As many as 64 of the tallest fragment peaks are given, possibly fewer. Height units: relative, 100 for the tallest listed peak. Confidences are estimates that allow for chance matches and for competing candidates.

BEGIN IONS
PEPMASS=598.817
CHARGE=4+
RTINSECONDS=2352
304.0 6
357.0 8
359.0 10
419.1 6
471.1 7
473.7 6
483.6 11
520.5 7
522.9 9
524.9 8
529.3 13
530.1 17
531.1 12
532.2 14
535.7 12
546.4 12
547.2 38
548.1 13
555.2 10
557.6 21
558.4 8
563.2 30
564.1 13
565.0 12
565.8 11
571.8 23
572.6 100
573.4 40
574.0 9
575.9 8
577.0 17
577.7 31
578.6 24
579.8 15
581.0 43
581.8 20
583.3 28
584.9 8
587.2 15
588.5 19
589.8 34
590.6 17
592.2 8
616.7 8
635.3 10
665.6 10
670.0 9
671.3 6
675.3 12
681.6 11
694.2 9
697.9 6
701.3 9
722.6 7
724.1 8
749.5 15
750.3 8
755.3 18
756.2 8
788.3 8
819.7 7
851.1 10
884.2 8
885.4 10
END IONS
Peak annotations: [(530.1, "b4"), (547.2, "y5"), (548.1, "y5 13C"), (635.3, "b10^2"), (675.3, "y6"), (755.3, "b6 or y13^2"), (788.3, "y7"), (819.7, "y14^2"), (884.2, "b7")]
Best match: [+57.0215]-VRGC[+57.0215]PQEKEQSFTIKPVGFK [55%]
Neutral mass: 2391.239 Da

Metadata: Enzyme used for proteolysis: trypsin. Ions fragmented via CID. Fragment m/z values are accurate only to about 0.5.